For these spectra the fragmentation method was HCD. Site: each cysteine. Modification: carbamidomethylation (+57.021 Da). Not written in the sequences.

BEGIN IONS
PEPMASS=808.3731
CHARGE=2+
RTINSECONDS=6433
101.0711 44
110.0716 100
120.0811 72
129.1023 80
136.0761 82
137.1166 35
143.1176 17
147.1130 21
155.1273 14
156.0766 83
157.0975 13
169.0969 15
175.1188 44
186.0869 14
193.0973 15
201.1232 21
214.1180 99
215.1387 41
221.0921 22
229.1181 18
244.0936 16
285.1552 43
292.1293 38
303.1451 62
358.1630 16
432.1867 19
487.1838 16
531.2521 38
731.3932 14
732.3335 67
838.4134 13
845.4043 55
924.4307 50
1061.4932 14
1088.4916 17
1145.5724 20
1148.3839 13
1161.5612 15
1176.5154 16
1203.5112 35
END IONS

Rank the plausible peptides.
* VNAQDNELSNVEFH - 99%

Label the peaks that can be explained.
Imm-H: 110.0716
b2: 214.1180
y1: 156.0766
Imm-F: 120.0811
y6: 732.3335
y2: 303.1451
y7: 845.4043
Imm-Q: 101.0711
b3: 285.1552
y4: 531.2521
y10: 1203.5112
internal-LS: 201.1232
y3: 432.1867
internal-VE: 229.1181
y9: 1088.4916
internal-QD: 244.0936
internal-NA: 186.0869

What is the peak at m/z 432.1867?
Ion y3 is the peak at m/z 432.1867: the last 3 residues (EFH), charge 1+.

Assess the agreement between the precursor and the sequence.
The error is +2.6 ppm, given a calculated m/z of 808.3710.

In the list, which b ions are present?
b2 and b3.